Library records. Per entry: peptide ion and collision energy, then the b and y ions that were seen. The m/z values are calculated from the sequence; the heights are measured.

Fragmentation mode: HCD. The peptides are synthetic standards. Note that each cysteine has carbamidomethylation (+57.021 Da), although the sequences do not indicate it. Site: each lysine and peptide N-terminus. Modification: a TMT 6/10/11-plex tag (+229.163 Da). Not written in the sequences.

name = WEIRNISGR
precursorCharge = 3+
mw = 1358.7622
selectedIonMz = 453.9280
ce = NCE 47
175.119 [951] "y(1)", 232.140 [313] "y(2)", 319.172 [831] "y(3)", 351.704 [72] "y(6)++", 407.742 [265] "b(4)++", 408.246 [493] "y(7)++", 416.250 [806] "b(1)", 432.257 [349] "y(4)"
464.764 [156] "b(5)++", 472.767 [60] "y(8)++", 545.292 [999] "b(2)", 546.299 [710] "y(5)", 658.376 [156] "b(3)", 928.520 [60] "b(5)"

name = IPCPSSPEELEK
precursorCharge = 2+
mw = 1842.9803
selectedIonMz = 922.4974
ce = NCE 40
343.254 [999] "b(1)", 376.276 [789] "y(1)", 440.307 [60] "b(2)", 505.318 [450] "y(2)", 530.790 [10] "y(7)++", 600.338 [120] "b(3)", 618.402 [360] "y(3)", 622.832 [20] "y(9)++"
747.445 [250] "y(4)", 784.422 [40] "b(5)", 871.455 [40] "b(6)", 876.488 [100] "y(5)", 973.540 [739] "y(6)", 1060.572 [170] "y(7)", 1147.604 [90] "y(8)", 1244.657 [350] "y(9)"
1404.688 [40] "y(10)", 1501.741 [130] "y(11)"

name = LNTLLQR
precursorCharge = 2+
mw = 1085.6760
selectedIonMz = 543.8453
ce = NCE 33
175.119 [999] "y(1)", 343.254 [285] "b(1)", 558.345 [428] "b(3)", 671.429 [571] "b(4)", 744.436 [285] "y(6)", 784.513 [428] "b(5)", 912.572 [285] "b(6)"

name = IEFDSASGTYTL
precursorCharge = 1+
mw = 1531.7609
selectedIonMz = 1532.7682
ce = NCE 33
343.254 [330] "b(1)", 472.297 [460] "b(2)", 619.365 [190] "b(3)", 734.392 [999] "b(4)", 821.424 [420] "b(5)", 892.461 [430] "b(6)", 979.493 [320] "b(7)", 1036.515 [210] "b(8)"
1137.562 [280] "b(9)", 1300.626 [160] "b(10)", 1401.674 [120] "b(11)"

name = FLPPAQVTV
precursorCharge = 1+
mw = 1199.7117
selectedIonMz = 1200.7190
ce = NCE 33
377.239 [529] "b(1)", 490.323 [859] "b(2)", 587.375 [100] "b(3)", 614.351 [50] "y(6)", 711.404 [999] "y(7)", 755.465 [80] "b(5)", 824.488 [40] "y(8)", 883.524 [160] "b(6)"
982.592 [90] "b(7)", 1083.640 [50] "b(8)"

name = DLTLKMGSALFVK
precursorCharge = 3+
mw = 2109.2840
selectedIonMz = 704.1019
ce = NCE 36
345.197 [333] "b(1)", 376.276 [999] "y(1)", 458.281 [143] "b(2)", 475.344 [238] "y(2)", 515.339 [285] "b(5)++", 559.329 [190] "b(3)", 580.859 [190] "b(6)++", 609.370 [143] "b(7)++"
622.413 [333] "y(3)", 652.886 [285] "b(8)++", 672.413 [333] "b(4)", 688.405 [523] "b(9)++", 719.946 [143] "y(9)++", 735.497 [190] "y(4)", 744.947 [476] "b(10)++", 776.488 [143] "y(10)++"
806.534 [143] "y(5)", 818.481 [380] "b(11)++", 827.012 [143] "y(11)++", 868.015 [143] "b(12)++", 883.554 [238] "y(12)++", 893.566 [95] "y(6)", 950.587 [380] "y(7)", 1081.628 [190] "y(8)"